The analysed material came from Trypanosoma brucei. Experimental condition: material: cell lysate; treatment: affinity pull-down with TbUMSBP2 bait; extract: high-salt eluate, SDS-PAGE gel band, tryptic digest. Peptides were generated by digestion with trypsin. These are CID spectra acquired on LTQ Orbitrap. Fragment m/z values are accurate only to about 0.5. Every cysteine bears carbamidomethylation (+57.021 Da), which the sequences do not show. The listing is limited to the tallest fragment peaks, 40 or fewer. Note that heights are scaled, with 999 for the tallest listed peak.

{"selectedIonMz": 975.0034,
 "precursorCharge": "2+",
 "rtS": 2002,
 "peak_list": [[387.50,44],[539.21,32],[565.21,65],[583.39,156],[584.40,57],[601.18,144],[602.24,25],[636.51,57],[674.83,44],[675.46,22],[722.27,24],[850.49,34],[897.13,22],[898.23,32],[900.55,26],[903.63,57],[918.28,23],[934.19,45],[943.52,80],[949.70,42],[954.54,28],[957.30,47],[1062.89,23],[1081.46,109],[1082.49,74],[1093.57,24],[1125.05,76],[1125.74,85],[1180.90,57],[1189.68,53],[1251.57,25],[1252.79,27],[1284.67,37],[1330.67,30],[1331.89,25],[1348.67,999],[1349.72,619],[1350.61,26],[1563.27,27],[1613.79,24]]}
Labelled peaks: {"b6-H2O": 583.39, "b6-H2O isotope": 584.40, "b6": 601.18, "b6 isotope": 602.24, "y13++": 674.83, "y7": 722.27, "b9-H2O": 850.49, "b10-H2O": 949.70, "y10": 1081.46, "y10 isotope": 1082.49, "y12": 1251.57, "y13-H2O": 1330.67, "y13": 1348.67, "y13 isotope": 1349.72}
Peptide call: LGTDTIPGIVIM[+15.9949]NGTSESK (probable)
Elemental formula: C82H141N21O31S; Theoretical neutral mass: 1947.9823 Da; Precursor error: +5.1 ppm; Share of listed intensity explained: 69%; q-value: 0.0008; Taxon: Trypanosoma brucei; Measured neutral mass: 1947.992 Da